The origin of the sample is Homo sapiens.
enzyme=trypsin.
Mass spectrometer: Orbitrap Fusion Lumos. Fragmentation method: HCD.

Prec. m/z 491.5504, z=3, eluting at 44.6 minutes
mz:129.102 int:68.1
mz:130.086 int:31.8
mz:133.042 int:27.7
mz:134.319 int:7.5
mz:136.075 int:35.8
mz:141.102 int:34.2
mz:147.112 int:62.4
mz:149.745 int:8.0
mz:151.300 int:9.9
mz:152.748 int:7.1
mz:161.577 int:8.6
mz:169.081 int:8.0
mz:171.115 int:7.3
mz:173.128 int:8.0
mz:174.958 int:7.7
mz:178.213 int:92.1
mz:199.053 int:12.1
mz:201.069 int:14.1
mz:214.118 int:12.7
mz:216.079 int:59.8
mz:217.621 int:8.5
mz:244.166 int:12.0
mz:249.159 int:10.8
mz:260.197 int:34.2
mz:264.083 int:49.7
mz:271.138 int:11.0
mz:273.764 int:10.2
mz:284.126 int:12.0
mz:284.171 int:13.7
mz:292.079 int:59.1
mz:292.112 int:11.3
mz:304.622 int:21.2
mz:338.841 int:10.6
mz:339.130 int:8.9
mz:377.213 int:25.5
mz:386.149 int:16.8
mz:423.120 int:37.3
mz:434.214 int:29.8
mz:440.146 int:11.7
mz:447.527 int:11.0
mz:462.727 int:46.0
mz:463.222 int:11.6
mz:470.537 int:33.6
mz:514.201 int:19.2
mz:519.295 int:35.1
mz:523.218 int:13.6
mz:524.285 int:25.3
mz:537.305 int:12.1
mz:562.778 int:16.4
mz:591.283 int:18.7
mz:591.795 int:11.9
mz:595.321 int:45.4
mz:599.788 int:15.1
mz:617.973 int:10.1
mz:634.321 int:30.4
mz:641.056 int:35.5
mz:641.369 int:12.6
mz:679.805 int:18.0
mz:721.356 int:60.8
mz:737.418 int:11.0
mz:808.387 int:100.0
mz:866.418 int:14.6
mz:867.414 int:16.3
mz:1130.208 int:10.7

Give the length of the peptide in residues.
11 residues long.

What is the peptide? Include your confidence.
C(cam)MMK(gg)SSDC(cam)VIK (confidence 0.99)

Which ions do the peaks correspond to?
129.102 y1-H2O, 130.086 y1-NH3, 133.042 a1, 147.112 y1, 260.197 y2, 264.083 a2, 292.079 b2, 423.120 b3, 519.295 y4, 591.283 y9 2+, 634.321 y5, 721.356 y6, 808.387 y7

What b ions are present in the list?
b2 and b3.

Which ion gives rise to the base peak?
At m/z 808.387 the ion is y7, which denotes the last 7 residues (SSDCVIK), charge 1+.